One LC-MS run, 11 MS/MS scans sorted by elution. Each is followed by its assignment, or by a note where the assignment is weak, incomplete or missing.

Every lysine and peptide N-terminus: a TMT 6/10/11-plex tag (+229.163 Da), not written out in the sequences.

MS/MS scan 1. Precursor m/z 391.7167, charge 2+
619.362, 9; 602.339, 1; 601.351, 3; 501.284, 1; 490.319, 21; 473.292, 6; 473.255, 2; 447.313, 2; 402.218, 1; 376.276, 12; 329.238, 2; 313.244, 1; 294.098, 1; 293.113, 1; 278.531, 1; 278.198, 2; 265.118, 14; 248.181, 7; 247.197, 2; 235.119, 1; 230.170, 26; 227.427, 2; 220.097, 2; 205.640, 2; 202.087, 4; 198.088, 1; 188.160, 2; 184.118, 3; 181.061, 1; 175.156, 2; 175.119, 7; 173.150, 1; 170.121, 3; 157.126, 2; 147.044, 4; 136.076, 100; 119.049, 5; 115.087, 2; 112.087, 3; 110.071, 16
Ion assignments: none made
Possible identities: unknown

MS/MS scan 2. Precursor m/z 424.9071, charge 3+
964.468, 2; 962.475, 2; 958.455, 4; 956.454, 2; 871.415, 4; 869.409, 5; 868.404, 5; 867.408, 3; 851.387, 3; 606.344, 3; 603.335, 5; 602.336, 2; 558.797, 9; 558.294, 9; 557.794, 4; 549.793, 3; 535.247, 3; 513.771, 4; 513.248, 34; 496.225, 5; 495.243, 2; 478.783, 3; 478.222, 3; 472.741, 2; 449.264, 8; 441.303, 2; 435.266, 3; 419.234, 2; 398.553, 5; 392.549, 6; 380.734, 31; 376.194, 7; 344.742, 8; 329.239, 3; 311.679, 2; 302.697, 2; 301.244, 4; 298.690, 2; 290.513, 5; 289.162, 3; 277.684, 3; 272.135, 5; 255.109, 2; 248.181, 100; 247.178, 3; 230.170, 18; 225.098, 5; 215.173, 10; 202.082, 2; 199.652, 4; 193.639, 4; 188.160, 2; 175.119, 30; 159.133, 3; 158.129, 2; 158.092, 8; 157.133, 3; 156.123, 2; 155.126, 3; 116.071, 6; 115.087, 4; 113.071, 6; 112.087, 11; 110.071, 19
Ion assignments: none made
Possible identities: not identified

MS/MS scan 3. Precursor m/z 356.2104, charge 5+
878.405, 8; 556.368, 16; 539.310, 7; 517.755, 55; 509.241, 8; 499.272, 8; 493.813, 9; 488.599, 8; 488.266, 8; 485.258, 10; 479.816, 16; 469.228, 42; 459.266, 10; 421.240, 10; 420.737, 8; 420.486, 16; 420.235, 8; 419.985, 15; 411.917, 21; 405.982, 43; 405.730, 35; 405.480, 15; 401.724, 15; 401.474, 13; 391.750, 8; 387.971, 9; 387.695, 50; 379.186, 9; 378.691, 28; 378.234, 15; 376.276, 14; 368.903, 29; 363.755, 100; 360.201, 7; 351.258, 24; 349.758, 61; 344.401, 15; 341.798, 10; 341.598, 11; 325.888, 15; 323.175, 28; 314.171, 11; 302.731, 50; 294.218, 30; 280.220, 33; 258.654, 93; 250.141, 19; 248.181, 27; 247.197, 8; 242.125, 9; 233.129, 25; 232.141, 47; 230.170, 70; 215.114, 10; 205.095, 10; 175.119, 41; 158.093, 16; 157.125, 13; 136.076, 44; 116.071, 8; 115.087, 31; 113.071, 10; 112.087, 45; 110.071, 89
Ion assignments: none made
Possible identities: no confident match

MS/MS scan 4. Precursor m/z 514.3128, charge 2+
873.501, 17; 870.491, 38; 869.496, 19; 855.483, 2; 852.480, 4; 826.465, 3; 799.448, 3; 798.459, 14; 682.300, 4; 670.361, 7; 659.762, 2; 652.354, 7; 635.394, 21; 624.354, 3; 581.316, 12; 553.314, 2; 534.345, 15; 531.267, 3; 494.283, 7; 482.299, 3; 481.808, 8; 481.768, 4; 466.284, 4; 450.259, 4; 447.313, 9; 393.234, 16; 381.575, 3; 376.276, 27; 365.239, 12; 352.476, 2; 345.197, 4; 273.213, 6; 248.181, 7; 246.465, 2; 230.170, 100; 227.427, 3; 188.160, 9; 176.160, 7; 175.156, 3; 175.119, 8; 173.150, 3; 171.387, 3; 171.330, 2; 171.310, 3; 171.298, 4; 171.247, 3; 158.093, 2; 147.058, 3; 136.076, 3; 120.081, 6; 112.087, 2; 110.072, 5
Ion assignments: none made
Possible identities: no confident match

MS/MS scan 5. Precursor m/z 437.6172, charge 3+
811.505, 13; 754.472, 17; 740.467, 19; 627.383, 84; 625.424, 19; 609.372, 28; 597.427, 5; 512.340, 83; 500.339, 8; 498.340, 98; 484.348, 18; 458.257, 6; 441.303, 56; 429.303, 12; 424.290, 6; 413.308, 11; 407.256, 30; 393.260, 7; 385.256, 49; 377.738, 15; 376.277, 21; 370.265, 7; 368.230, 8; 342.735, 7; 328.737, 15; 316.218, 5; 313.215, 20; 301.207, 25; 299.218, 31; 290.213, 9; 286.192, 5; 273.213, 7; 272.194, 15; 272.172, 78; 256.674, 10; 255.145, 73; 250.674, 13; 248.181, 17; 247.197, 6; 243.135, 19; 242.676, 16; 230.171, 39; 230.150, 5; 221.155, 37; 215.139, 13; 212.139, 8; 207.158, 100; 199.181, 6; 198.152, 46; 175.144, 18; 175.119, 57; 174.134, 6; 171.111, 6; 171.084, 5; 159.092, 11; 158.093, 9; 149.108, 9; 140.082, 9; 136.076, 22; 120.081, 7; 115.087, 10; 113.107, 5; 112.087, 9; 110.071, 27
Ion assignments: none made
Possible identities: no reliable match

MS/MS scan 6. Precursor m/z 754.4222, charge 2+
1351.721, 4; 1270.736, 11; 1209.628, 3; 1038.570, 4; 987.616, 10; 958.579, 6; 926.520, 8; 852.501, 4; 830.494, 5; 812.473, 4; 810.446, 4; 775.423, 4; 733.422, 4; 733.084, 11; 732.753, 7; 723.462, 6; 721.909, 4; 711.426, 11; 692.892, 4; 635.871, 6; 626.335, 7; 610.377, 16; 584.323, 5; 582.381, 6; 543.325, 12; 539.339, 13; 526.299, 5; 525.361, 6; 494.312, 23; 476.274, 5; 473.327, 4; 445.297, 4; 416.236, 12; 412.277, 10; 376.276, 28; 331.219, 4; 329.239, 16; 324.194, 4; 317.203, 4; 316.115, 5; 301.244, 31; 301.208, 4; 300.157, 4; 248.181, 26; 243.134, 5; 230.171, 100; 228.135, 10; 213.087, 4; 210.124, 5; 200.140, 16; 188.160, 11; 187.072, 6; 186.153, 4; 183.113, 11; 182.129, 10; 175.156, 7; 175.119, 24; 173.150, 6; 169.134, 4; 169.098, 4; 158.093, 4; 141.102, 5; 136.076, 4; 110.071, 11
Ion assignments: none made
Possible identities: unknown

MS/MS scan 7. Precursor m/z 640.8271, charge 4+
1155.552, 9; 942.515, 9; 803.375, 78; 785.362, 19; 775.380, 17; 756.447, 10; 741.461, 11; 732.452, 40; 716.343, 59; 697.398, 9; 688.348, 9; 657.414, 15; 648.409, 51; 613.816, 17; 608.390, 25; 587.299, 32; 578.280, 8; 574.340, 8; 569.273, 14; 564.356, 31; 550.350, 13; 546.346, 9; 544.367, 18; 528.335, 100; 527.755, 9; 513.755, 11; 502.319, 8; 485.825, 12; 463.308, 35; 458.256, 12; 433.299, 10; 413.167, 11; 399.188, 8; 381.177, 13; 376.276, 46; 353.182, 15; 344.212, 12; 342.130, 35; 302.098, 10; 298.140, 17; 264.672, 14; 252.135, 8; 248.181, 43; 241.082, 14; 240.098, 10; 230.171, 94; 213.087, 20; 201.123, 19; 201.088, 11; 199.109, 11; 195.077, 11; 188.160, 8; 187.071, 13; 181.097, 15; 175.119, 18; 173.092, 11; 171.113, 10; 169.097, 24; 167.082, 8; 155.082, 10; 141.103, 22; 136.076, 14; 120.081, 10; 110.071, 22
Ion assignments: none made
Possible identities: none found

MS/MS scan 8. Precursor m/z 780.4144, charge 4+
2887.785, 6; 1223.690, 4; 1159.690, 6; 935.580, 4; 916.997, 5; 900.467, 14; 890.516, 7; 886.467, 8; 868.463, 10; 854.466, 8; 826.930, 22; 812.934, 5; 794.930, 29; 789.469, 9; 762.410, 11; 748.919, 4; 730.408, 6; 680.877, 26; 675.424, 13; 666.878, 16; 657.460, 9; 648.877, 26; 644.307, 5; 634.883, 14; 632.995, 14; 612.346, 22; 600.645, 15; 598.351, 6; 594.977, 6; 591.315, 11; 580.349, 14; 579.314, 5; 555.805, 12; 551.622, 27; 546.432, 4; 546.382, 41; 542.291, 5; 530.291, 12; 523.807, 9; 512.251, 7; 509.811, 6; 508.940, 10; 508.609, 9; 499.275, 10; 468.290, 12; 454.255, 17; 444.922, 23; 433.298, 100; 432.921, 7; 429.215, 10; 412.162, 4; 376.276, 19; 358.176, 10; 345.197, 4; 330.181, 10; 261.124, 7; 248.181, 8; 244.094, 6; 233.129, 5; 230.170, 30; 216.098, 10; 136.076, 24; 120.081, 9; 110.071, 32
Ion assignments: none made
Possible identities: unidentified

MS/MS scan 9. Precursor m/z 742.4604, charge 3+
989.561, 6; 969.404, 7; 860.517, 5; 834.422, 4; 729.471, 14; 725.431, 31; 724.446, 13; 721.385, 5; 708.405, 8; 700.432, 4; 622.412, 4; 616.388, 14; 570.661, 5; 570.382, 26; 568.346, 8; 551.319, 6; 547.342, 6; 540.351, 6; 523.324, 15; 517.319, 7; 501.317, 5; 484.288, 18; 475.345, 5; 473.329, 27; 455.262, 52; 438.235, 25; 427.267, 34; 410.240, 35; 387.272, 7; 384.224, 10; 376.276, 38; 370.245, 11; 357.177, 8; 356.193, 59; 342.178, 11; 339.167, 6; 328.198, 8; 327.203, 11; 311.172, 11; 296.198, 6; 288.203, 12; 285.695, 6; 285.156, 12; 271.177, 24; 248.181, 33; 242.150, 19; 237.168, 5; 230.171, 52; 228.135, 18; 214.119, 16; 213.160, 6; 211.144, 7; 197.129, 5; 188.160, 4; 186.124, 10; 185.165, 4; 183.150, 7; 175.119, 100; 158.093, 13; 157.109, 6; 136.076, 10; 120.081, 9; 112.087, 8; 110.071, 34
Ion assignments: none made
Possible identities: no reliable match

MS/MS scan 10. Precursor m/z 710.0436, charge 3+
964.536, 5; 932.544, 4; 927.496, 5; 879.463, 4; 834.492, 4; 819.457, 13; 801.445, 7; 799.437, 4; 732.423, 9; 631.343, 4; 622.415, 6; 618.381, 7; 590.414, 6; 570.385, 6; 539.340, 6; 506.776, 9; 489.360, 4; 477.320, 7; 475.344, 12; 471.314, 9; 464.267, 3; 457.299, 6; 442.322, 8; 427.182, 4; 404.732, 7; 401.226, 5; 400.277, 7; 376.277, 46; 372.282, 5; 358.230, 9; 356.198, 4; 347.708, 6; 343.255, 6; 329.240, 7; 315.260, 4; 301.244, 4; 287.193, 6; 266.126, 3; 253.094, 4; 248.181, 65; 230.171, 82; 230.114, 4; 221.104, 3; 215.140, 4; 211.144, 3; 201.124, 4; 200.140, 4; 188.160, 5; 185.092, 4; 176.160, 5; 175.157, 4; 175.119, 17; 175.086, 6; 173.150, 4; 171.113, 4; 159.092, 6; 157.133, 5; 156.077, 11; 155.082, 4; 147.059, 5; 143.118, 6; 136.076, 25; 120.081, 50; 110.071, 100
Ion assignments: none made
Possible identities: no confident match

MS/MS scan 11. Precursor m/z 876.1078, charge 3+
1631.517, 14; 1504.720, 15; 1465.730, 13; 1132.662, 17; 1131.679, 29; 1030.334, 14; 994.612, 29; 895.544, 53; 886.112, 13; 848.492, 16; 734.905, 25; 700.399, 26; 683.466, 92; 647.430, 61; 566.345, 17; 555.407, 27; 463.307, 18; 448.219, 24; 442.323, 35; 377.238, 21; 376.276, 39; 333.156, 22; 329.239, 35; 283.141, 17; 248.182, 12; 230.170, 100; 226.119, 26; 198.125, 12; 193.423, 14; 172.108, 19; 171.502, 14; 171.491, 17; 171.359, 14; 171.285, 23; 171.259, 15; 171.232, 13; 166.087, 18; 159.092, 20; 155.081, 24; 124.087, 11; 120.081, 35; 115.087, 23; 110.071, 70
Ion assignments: none made
Possible identities: no confident match

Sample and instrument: Derived from Homo sapiens. The study asks how homozygous knockout of HBB in the human erythroid progenitor cell line HUDEP2 leads to up-regulation of HBG1/2 (fetal globin). Wild-type and HBB-knockout cells (three biological replicates each) were compared by ATAC-seq, RNA-seq, TMT-labelled proteomics and TiO2-enriched phosphoproteomics. FASP trypsin digestion, 6-plex TMT labelling, HPLC peptide fractionation, TiO2 phosphopeptide enrichment; nano-LC (EASY-nLC 1000) C18 gradient with formic acid/acetonitrile, Orbitrap Exploris 480, DDA top-15 HCD. Experimental condition: strain: HUDEP2; material: cells; mixed conditions: wild type and HBB knockout. The digest was prepared with trypsin. MS/MS fragmentation: HCD.